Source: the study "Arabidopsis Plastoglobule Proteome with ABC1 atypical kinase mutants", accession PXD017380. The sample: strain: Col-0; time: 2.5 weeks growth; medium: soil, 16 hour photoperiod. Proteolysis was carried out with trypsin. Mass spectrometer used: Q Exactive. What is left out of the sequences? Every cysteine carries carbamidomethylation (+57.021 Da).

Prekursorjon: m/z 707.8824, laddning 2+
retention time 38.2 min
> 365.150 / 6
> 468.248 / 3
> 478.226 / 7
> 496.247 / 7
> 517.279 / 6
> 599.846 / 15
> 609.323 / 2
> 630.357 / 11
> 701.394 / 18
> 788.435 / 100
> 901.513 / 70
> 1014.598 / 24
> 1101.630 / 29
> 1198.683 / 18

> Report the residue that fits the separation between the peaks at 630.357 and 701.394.
The gap amounts to 71.037; the matching residue is alanine (A) at residue mass 71.037.

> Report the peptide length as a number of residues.
It has 13 residues.

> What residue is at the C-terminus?
The residue is arginine (R).

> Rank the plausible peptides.
* ESPSLISALNVER - 99%

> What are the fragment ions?
496.25	b5-H2O
517.28	y4
599.85	y11^2
609.32	b6-H2O
630.36	y5
701.39	y6
788.44	y7
901.51	y8
1014.60	y9
1101.63	y10
1198.68	y11

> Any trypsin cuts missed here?
Zero missed sites.

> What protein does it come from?
NAD(P)H-quinone oxidoreductase subunit U, chloroplastic (ndhU, Q84VQ4), residues 72 to 84 (not unique: other genes encoding it, 2).

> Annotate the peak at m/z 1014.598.
For m/z 1014.598, the assignment is y9: the last 9 residues (LISALNVER), charge 1+.

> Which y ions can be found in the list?
y4, y5, y6, y7, y8, y9, y10 and y11.